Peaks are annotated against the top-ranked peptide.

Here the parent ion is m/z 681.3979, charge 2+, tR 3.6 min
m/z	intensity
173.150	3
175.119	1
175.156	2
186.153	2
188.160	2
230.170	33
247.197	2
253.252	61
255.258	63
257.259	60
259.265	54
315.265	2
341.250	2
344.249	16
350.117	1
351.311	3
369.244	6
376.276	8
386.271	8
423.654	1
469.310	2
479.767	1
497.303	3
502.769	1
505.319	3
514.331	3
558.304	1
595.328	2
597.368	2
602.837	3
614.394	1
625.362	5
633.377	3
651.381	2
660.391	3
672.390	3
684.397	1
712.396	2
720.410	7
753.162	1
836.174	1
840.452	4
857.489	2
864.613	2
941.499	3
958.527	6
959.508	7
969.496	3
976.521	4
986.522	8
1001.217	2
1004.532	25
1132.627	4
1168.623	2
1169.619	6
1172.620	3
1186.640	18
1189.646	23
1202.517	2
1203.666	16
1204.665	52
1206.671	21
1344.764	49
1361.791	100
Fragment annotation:
| m/z | ion |
|---|---|
| 230.170 | intact tag |
| 376.276 | y1 |
| 386.271 | b1 |
| 479.767 | y6-H2O²⁺ |
| 497.303 | b2-NH3 |
| 505.319 | y2 |
| 514.331 | b2 |
| 614.394 | a3 |
| 625.362 | b3-NH3 |
| 633.377 | y3 |
| 672.390 | precursor-H2O²⁺ |
| 712.396 | b4-NH3 |
| 720.410 | y4 |
| 840.452 | b5-NH3 |
| 958.527 | a6 |
| 959.508 | y6-NH3 |
| 969.496 | b6-NH3 |
| 976.521 | y6 |
| 986.522 | b6 |
| 1361.791 | precursor |
Ranked matches:
1. [TMT6plex]-RQQSQEK[TMT6plex], 90%
Modifications: a TMT 6/10/11-plex tag on the N-terminus and a TMT 6/10/11-plex tag on K7 | Formula: C51[13C]8H102N16[15N]2O18 | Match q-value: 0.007 | Neutral mass: 1360.781 Da | Residues whose order the peaks leave open: none

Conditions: Origin (species): Lathyrus oleraceus subsp. oleraceus. Recorded for this sample: material: seed protein isolate. Digestion enzyme: trypsin. The data come from Q Exactive.